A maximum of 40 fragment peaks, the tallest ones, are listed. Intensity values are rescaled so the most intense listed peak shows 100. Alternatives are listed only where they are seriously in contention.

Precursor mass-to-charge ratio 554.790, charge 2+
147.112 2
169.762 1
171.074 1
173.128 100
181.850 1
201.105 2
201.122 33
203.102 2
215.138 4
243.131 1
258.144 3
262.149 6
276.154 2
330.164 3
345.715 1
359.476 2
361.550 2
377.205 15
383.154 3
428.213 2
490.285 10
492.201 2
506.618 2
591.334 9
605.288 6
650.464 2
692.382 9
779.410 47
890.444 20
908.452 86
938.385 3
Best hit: SLESTTLTEK
Confidence in the match: 99%
Molecular formula: C46H81N11O20
Monoisotopic mass: 1107.5659 Da
Share of listed intensity explained: 91%
Backbone bonds with an ion: 8 of 9
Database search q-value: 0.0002
Protein match: Cysteine and glycine-rich protein 2 (CSRP2, Q16527)
Species: Homo sapiens
Precursor neutral mass: 1107.565 Da
Residues the ladder does not order: S1-L2
Fragment annotation: y1 (147.112); y2 (276.154); y3 (377.205); y4 (490.285); y5 (591.334); y6 (692.382); y7 (779.410); y8 (908.452); b2 (201.122); b3 (330.164); y2-H2O (258.144); y8-H2O (890.444); a2 (173.128); internal-TT (203.102); internal-TL (215.138); internal-LE (243.131)

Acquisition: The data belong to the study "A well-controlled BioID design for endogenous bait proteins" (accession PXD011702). The biological material was derived from Homo sapiens. Conditions of this sample: strain: HCT116; material: cells; treatment: doxorubicin and biotin; dose: doxorubicin 1 µM; biotin 50 µM; time: 24 h; medium: McCoy's 5A with dialyzed FBS; extract: streptavidin enrichment of biotinylated proteins. Protein digestion was performed with trypsin. Run on Q Exactive. Processing: isotope clusters collapsed and converted to charge 1; other peaks left as measured.